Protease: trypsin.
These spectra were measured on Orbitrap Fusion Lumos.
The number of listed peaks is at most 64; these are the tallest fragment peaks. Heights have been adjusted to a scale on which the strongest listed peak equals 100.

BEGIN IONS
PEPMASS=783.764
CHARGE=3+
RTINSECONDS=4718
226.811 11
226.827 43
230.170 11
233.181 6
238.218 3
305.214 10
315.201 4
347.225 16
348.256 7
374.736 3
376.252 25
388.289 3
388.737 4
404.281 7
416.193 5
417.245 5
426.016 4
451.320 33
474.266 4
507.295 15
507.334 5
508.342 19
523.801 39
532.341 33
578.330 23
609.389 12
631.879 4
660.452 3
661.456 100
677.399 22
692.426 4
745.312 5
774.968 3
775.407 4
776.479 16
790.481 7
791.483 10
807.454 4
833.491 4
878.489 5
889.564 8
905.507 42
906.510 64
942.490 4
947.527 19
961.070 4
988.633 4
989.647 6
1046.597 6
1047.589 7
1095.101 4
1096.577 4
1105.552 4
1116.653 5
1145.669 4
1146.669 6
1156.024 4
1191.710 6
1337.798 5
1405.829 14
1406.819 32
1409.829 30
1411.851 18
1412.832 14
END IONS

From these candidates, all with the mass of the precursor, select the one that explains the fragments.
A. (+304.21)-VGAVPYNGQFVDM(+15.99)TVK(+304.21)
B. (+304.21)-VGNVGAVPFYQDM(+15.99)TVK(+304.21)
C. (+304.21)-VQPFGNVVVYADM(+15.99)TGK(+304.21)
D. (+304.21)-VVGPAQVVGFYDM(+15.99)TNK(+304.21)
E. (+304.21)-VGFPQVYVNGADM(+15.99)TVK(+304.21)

C.

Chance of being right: 99%
Annotation:
m/z 451.320: y1
m/z 508.342: y2
m/z 609.389: y3
m/z 942.490: y6
m/z 1105.552: y7
m/z 404.281: b1
m/z 532.341: b2
m/z 833.491: b5
m/z 947.527: b6
m/z 1046.597: b7
m/z 1145.669: b8
m/z 692.426: y4-CH4SO
m/z 807.454: y5-CH4SO
m/z 878.489: y6-CH4SO
m/z 305.214: whole tag
Likely interfering peptide: (+304.21)-AMAVLDPIK(+304.21)/2 at m/z 783.48, with b2 507.295, b3 578.330, y3 661.456, b4 677.399, y4 776.479, b5 790.481, y5 889.564, b6 905.507, y6 988.633